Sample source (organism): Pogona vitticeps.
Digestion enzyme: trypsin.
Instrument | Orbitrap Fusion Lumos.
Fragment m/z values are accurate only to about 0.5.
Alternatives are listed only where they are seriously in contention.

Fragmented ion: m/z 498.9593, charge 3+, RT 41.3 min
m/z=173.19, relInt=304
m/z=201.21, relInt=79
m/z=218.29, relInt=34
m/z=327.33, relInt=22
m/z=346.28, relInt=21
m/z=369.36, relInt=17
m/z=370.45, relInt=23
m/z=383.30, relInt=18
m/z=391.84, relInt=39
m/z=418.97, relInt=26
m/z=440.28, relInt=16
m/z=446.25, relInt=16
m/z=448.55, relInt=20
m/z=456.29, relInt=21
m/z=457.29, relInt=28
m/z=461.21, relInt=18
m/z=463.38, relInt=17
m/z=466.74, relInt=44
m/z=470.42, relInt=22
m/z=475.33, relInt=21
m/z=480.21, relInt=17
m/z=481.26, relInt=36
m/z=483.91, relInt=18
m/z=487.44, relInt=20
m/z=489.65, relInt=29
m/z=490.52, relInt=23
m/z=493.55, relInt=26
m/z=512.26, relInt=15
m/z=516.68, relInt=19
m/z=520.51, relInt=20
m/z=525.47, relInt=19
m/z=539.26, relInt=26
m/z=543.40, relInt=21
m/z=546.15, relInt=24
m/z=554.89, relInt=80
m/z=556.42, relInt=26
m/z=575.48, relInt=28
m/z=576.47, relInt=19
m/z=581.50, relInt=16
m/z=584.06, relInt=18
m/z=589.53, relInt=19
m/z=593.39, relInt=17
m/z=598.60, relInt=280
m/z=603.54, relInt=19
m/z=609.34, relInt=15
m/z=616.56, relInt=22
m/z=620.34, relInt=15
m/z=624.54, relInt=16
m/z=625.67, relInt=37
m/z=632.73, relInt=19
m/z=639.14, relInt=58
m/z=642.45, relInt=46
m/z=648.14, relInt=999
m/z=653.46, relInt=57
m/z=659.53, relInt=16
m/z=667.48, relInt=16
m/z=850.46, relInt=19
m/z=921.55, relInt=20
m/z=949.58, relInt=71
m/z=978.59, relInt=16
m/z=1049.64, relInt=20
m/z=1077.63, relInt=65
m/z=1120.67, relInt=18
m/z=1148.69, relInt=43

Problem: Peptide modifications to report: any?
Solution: No.

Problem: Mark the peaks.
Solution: [(218.29, "y2 +AK"), (346.28, "y3 +Q"), (556.42, "y5 +PL"), (653.46, "y6 +P"), (327.33, "y6(2+)"), (554.89, "y10(2+)"), (598.60, "y11(2+) +S"), (648.14, "y12(2+) +V"), (575.48, "b11(2+)"), (173.19, "a2")]

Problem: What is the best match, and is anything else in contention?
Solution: SIVSPRTTPPLQAK
Confidence: 99%

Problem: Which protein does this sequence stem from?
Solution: Myelin basic protein (MBP, A0ABM5GB13), residues 285 to 298.

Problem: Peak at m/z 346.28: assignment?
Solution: m/z 346.28: y3, the last 3 residues (QAK), charge 1+.

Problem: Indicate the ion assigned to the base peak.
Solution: The peak at m/z 648.14 is y12(2+): the last 12 residues (VSPRTTPPLQAK), charge 2+.